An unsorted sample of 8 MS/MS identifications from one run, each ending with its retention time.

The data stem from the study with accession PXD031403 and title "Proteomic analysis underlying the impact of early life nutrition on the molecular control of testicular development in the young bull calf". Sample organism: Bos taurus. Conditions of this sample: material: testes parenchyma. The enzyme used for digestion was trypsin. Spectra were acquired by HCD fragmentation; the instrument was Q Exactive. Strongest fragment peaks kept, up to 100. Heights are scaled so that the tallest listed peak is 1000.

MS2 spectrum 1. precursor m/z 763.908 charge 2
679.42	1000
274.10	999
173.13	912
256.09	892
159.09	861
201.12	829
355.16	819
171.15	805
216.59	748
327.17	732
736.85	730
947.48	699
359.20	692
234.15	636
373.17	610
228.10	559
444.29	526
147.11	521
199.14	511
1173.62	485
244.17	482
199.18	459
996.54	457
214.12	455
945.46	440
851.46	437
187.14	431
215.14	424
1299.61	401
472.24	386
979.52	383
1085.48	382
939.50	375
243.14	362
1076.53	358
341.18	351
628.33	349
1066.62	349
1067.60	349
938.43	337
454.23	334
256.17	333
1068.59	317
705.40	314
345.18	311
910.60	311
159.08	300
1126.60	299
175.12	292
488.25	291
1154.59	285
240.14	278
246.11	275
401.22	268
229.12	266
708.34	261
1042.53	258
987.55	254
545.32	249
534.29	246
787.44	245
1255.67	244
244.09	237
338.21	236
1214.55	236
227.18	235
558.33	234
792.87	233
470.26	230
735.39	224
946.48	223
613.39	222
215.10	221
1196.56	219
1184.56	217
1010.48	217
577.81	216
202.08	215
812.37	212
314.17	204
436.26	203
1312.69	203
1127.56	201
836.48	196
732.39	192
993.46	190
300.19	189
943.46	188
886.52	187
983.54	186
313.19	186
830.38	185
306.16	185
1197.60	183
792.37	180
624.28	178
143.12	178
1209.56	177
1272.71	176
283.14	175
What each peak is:
147.11 y1 +K
244.17 y2 +P
679.42 y7
851.46 y9 +GD
979.52 y10 +Q
1126.60 y11 +F
1312.69 y12 +W
215.14 b2 +TI
401.22 b3 +W
945.46 b8
830.38 b7-H2O
187.14 a2
159.09 immonium W
Putative peptide: TIWFQGDPGPLAPK
Confidence: 90%
RT (min): 81.8

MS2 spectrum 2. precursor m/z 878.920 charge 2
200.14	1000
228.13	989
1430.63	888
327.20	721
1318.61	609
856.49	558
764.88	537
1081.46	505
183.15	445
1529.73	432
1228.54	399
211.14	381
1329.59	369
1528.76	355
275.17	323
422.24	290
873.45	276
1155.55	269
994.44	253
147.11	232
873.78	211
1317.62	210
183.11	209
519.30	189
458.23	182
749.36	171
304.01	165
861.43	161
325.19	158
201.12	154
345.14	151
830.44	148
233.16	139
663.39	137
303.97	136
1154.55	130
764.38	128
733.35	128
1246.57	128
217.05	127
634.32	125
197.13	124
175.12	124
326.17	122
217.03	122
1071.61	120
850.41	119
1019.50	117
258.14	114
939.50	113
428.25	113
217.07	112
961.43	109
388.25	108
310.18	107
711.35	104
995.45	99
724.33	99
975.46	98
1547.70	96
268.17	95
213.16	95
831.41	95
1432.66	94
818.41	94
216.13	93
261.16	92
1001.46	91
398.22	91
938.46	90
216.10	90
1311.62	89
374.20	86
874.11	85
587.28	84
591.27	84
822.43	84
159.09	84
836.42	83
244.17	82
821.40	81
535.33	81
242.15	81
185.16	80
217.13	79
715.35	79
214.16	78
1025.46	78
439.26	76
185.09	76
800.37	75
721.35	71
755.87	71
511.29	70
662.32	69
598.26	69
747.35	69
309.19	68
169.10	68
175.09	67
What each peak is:
147.11 y1 +K
275.17 y2 +Q
388.25 y3 +L
519.30 y4 +M
634.32 y5 +D
749.36 y6 +D
994.44 y8 +NM
1081.46 y9 +S
1228.54 y10 +F
1329.59 y11 +T
1430.63 y12 +T
228.13 b2 +NL
327.20 b3 +V
428.25 b4 +T
258.14 y2-NH3
309.19 b3-H2O
310.18 b3-NH3
511.29 b5-H2O
200.14 a2
Putative peptide: NLVTTFSNMDDMLQK
Confidence: 99%
RT (min): 96.0

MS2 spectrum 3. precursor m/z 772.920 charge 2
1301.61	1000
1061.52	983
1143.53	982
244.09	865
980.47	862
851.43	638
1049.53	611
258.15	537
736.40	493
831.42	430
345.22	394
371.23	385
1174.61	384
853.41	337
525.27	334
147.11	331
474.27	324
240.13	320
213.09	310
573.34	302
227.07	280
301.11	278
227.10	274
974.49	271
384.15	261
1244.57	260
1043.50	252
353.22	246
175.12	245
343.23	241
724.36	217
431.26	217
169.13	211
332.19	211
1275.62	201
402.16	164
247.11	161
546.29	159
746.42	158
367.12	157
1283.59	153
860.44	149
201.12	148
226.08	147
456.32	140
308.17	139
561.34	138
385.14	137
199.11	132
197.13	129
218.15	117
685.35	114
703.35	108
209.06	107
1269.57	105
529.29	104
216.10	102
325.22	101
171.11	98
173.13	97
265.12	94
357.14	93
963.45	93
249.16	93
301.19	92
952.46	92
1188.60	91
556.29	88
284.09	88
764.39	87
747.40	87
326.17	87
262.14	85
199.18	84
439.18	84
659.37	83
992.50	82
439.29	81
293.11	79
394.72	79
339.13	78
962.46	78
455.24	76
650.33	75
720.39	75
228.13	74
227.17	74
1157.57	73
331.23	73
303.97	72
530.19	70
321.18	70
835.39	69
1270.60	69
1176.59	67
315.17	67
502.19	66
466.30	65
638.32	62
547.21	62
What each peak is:
147.11 y1 +K
218.15 y2 +A
332.19 y3 +N
431.26 y4 +V
546.29 y5 +D
659.37 y6 +L
860.44 y8 +NS
974.49 y9 +N
1061.52 y10 +S
1174.61 y11 +L
171.11 b2 +IG
258.15 b3 +S
371.23 b4 +L
201.12 y2-NH3
315.17 y3-NH3
1157.57 y11-NH3
240.13 b3-H2O
353.22 b4-H2O
466.30 b5-H2O
343.23 a4
Putative peptide: IGSLLSNNSLDVNAK
Confidence: 99%
Likely co-fragmented peptide: DQGTYEDYVEGLR/2 at m/z 772.85, with y1 175.12, b2 244.09, b3 301.11, y3 345.22, b4 402.16, y4 474.27, y5 573.34, y6 736.40, y7 851.43, y8 980.47, y9 1143.53, y10 1244.57, y11 1301.61
RT (min): 64.9

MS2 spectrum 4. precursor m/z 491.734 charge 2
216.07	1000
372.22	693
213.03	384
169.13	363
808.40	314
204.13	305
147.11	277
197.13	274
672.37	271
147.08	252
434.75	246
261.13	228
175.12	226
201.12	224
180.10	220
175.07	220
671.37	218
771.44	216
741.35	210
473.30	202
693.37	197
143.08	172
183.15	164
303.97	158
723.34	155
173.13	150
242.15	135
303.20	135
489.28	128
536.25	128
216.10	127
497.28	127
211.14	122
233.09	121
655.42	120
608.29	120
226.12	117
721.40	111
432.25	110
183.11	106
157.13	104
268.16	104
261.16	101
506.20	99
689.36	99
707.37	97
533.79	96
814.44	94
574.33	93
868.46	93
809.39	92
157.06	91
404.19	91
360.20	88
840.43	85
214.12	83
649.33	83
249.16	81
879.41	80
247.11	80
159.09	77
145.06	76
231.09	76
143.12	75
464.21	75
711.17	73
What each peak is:
147.11 y1 +K
204.13 y2 +G
303.20 y3 +V
489.28 y4 +W
693.37 y6 +GF
808.40 y7 +D
175.07 b2 +SS
157.06 b2-H2O
147.08 a2
159.09 immonium W
Putative peptide: SSDGFWVGK
Confidence: 99%
RT (min): 52.9

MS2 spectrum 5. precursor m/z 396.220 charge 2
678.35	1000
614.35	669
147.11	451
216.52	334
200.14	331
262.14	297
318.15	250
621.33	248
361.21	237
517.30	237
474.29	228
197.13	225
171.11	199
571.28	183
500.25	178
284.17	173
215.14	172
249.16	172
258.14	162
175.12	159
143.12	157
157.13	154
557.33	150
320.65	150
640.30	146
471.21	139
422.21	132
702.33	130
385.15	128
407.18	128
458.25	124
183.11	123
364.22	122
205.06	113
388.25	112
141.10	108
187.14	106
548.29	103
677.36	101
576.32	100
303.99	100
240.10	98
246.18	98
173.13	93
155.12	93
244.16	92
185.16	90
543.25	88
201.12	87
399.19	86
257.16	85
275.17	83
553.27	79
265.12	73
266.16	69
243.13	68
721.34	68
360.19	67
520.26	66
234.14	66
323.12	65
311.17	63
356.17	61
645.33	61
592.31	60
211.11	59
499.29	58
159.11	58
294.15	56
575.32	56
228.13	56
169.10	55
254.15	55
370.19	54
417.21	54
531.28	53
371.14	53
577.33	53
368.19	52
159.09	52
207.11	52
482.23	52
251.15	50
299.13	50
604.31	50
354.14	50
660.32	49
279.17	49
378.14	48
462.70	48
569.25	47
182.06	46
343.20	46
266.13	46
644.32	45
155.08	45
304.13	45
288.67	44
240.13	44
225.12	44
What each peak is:
147.11 y1 +K
262.14 y2 +D
361.21 y3 +V
474.29 y4 +I
621.33 y5 +M(ox)
311.17 y5++
678.35 y6 +G
171.11 b2 +LG
318.15 b3 +M(ox)
645.33 b6 +IVD
343.20 y3-H2O
557.33 y5-CH4SO
279.17 y5-CH4SO++
614.35 y6-CH4SO
254.15 b3-CH4SO
143.12 a2
364.22 p-CH4SO++
417.21 int GM(ox)IV
Putative peptide: LGM(ox)IVDK
Confidence: 99%
RT (min): 27.0

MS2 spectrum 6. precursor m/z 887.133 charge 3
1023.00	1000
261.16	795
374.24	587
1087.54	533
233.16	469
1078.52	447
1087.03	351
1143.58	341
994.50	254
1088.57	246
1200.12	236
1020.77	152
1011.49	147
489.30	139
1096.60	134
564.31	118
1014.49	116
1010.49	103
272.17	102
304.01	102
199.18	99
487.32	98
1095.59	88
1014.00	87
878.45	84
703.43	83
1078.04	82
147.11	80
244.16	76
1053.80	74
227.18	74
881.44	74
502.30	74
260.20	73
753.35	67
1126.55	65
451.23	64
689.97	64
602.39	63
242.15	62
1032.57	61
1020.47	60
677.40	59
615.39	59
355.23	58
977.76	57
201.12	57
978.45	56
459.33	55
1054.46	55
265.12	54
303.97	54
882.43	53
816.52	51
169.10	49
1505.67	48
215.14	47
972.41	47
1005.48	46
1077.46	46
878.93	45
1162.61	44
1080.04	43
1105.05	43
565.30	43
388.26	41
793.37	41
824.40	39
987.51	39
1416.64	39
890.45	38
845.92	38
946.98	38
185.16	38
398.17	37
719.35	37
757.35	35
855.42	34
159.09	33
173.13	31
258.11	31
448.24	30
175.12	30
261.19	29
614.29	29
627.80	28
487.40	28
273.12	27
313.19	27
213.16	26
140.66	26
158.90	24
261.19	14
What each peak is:
147.11 y1 +K
260.20 y2 +L
388.26 y3 +Q
489.30 y4 +T
602.39 y5 +I
703.43 y6 +T
816.52 y7 +L
881.44 y15++
994.50 y17++ +PE
1023.00 y18++ +G
1087.03 y19++ +Q
1143.58 y20++ +L
1200.12 y21++ +L
261.16 b2 +LF
374.24 b3 +L
487.32 b4 +L
615.39 b5 +Q
1014.00 y18-H2O++
1014.49 y18-NH3++
1078.04 y19-H2O++
1078.52 y19-NH3++
233.16 a2
459.33 a4
199.18 int LL-CO
215.14 int LT
227.18 int LL
242.15 int LQ
355.23 int LLQ
502.30 int FLLQ
1087.54 y19++ 13C
Putative peptide: LFLLQGPEEDREAESELTITQLK
Confidence: 99%
RT (min): 96.2

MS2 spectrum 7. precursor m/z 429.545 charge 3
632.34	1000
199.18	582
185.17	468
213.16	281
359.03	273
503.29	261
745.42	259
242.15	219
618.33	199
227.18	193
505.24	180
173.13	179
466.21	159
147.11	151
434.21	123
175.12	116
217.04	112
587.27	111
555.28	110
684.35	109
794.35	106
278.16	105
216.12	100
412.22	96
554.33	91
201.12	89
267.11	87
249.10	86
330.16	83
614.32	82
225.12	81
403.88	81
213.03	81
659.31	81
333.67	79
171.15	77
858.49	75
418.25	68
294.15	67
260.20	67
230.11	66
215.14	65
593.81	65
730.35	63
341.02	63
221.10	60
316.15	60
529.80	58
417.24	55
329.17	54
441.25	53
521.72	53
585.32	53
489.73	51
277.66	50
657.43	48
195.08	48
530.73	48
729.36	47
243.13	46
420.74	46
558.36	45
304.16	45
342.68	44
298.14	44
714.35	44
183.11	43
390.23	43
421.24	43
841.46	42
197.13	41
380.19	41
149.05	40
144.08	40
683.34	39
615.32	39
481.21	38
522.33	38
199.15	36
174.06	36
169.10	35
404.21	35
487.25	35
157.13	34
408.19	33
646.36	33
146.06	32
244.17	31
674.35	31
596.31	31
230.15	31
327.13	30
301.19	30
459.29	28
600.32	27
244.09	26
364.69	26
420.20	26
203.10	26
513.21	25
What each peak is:
147.11 y1 +K
294.15 y2 +M(ox)
794.35 y6
466.21 y7++ +H
530.73 y8++ +E
587.27 y9++ +L
227.18 b2 +LL
230.15 y2-CH4SO
730.35 y6-CH4SO
434.21 y7-CH4SO++
521.72 y8-H2O++
199.18 a2
Putative peptide: LLEHGWEQM(ox)K
Confidence: 99%
RT (min): 33.9

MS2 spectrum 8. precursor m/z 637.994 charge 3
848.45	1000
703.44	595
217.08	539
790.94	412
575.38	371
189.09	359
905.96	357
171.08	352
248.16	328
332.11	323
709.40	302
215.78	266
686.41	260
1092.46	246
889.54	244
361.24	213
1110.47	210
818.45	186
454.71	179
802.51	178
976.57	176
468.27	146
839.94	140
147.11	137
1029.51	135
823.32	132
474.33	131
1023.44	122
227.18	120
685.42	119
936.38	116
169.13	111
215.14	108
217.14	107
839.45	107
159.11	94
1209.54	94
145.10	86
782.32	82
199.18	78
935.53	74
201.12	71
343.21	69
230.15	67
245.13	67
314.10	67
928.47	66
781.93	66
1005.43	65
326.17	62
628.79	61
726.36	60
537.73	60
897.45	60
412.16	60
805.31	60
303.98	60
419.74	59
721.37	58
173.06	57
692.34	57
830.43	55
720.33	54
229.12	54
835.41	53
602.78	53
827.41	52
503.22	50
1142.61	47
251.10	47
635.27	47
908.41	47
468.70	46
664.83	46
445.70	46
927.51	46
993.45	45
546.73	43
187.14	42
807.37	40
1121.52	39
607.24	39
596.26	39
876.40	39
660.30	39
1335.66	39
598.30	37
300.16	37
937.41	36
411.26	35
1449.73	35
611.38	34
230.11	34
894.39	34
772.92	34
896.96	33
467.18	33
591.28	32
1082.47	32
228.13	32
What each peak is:
147.11 y1 +K
248.16 y2 +T
361.24 y3 +L
474.33 y4 +L
575.38 y5 +T
703.44 y6 +Q
802.51 y7 +V
889.54 y8 +S
976.57 y9 +S
709.40 y13++
790.94 y14++ +Y
848.45 y15++ +D
905.96 y16++ +D
217.08 b2 +TD
332.11 b3 +D
823.32 b7
412.16 b7++
468.70 b8++ +L
1023.44 b9 +S
1110.47 b10 +S
1209.54 b11 +V
230.15 y2-H2O
685.42 y6-H2O
686.41 y6-NH3
343.21 y6-H2O++
781.93 y14-H2O++
839.45 y15-H2O++
839.94 y15-NH3++
896.96 y16-H2O++
897.45 y16-NH3++
314.10 b3-H2O
805.31 b7-H2O
1005.43 b9-H2O
503.22 b9-H2O++
1092.46 b10-H2O
546.73 b10-H2O++
596.26 b11-H2O++
660.30 b12-H2O++
189.09 a2
187.14 int TL-CO
199.18 int LL-CO
201.12 int LS
215.14 int TL
227.18 int LL
228.13 int VQ
229.12 int DL
230.11 int QT
Putative peptide: TDDYGRDLSSVQTLLTK
Confidence: 99%
RT (min): 78.7